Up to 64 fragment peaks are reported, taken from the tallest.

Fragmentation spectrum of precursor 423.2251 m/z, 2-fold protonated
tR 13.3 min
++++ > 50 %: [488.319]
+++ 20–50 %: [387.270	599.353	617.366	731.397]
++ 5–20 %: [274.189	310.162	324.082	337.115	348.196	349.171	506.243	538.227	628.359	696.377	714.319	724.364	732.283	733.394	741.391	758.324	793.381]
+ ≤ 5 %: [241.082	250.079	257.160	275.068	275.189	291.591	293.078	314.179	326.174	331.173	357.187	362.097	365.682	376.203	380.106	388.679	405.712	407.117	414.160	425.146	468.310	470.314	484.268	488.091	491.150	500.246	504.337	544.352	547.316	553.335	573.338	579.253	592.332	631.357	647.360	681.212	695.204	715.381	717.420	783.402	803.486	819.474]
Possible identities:
#1 NNETLVR (firm)
Modifications: none
Bond coverage: 5 of 6
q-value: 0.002
Order taken from the database: V6-R7
Matched peaks:
m/z 257.160: y2-NH3
m/z 274.189: y2
m/z 387.270: y3
m/z 470.314: y4-H2O
m/z 488.319: y4
m/z 599.353: y5-H2O
m/z 617.366: y5
m/z 731.397: y6

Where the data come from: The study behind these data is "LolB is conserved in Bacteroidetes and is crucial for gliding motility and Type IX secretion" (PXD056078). The biological material was derived from Flavobacterium johnsoniae. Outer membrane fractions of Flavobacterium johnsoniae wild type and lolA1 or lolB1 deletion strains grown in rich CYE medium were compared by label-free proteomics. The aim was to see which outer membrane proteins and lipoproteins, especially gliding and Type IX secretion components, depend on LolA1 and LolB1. Cleaved with trypsin. Spectra from timsTOF Pro.